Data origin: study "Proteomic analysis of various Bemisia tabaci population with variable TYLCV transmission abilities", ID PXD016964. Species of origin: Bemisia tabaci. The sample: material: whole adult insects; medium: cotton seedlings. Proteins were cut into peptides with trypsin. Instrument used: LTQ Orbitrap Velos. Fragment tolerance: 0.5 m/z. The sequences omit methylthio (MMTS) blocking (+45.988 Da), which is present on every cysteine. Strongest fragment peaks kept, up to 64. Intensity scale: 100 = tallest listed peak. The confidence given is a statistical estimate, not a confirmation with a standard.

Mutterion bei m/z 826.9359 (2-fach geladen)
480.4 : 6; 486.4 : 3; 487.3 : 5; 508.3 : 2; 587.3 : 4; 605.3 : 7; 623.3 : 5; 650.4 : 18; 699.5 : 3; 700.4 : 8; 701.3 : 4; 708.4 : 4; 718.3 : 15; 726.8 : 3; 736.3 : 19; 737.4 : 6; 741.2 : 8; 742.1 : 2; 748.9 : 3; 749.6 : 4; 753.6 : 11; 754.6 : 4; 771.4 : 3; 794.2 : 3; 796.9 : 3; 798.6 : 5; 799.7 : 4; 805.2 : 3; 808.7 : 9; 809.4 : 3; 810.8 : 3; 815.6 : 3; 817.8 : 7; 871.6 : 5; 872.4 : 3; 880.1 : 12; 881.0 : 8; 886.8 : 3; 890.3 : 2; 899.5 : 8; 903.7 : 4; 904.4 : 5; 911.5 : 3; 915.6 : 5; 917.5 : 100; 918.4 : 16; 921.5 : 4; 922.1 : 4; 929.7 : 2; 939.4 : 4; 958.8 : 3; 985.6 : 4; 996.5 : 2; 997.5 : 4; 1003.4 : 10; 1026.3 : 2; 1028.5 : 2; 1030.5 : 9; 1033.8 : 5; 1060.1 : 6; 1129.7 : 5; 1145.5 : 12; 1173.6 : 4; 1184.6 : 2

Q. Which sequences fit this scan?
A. LSSGYDIPAVGLGTFR (0.99)

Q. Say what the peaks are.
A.
ion	m/z
b5	508.3
b6-H2O	605.3
b6	623.3
y6	650.4
a7	708.4
b7-H2O	718.3
b7	736.3
b7 isotope	737.4
y7	749.6
y9-H2O	899.5
b9	904.4
y9	917.5
y9 isotope	918.4
b10	1003.4
y10	1030.5
y11	1145.5
b12	1173.6

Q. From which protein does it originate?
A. NADP-dependent oxidoreductase domain-containing protein (BEMITA_LOCUS11965, A0A9P0ALY7), residues 27 to 42.

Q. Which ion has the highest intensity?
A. m/z 917.5, ion y9, the last 9 residues (PAVGLGTFR), charge 1+.

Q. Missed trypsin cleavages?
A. No missed sites.

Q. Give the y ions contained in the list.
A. y6, y7, y9, y10 and y11.